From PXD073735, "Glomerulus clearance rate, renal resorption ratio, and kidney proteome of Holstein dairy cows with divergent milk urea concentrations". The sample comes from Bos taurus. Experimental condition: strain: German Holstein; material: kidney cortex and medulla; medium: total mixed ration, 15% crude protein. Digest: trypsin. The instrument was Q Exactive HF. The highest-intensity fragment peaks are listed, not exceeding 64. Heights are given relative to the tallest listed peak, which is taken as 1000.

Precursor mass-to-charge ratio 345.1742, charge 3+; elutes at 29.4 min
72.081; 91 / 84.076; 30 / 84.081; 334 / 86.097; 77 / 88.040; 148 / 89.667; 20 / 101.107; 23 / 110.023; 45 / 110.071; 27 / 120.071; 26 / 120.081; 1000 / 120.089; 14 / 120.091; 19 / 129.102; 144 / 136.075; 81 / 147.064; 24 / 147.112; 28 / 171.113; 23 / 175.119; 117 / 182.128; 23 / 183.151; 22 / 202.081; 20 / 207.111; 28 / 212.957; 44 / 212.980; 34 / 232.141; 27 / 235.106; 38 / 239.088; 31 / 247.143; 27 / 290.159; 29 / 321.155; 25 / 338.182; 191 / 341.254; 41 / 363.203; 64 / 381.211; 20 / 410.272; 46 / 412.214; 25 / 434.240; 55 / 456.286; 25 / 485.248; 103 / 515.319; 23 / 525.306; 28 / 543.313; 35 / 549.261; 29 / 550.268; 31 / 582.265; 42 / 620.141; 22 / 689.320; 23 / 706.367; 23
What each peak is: 175.119 y1 +R; 338.182 y2 +Y; 485.248 y3 +F; 363.203 b3 +KAY; 434.240 b4 +A; 549.261 b5 +D; 321.155 y2-NH3; 582.265 y4-H2O; 182.128 b2-H2O; 101.107 a1; 207.111 int AY-CO; 235.106 int AY; 84.081 immonium K-NH3; 88.040 immonium D; 120.081 immonium F; 136.075 immonium Y
Leading candidate: KAYADFYR (prob. 0.99)
Mods: none
Precursor error: -2.0 ppm
Bonds covered: 5 of 7
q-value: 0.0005
Precursor neutral mass: 1032.501 Da
Order not shown by the fragments: K1-Y3